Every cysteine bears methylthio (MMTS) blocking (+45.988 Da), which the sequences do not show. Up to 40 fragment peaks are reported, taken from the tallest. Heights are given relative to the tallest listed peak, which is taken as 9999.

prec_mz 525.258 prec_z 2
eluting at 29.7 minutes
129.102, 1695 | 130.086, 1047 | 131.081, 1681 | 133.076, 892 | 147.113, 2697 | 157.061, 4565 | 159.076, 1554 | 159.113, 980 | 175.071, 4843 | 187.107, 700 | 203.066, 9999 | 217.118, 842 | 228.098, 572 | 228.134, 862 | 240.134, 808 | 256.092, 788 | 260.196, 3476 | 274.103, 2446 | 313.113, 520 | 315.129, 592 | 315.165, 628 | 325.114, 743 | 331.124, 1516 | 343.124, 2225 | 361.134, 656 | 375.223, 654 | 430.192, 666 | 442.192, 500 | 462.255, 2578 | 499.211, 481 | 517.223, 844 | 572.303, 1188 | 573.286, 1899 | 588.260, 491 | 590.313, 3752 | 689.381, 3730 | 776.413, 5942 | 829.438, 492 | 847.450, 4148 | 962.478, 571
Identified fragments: [(147.113, "y1 +K"), (260.196, "y2 +I"), (375.223, "y3 +D"), (462.255, "y4 +S"), (590.313, "y5 +Q"), (689.381, "y6 +V"), (776.413, "y7 +S"), (847.450, "y8 +A"), (962.478, "y9 +D"), (203.066, "b2 +SD"), (274.103, "b3 +A"), (361.134, "b4 +S"), (588.260, "b6 +VQ"), (129.102, "y1-H2O"), (130.086, "y1-NH3"), (572.303, "y5-H2O"), (573.286, "y5-NH3"), (829.438, "y8-H2O"), (256.092, "b3-H2O"), (343.124, "b4-H2O"), (442.192, "b5-H2O"), (175.071, "a2"), (131.081, "int(AS-CO)"), (159.076, "int(AS)"), (159.113, "int(SV-CO)"), (187.107, "int(SV)"), (228.134, "int(VQ)"), (313.113, "int(QSD-H2O)"), (315.165, "int(SVQ)"), (331.124, "int(QSD)"), (430.192, "int(VQSD)")]
Putative peptide: SDASVQSDIK, confident
PTMs: none
Molecular formula: C42H72N12O19
Calculated mass: 1048.5037 Da
Bonds covered: 9 of 9
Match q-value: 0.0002
Protein: Uncharacterized protein (AXG93_3506s1130, A0A176VKF2)
Neutral mass: 1048.501 Da
Specificity: one end was not made by the enzyme
Residues whose order the peaks leave open: none

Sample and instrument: Organism of origin: Marchantia polymorpha. The proteins were cleaved with trypsin. Setup: Orbitrap Exploris 480, HCD.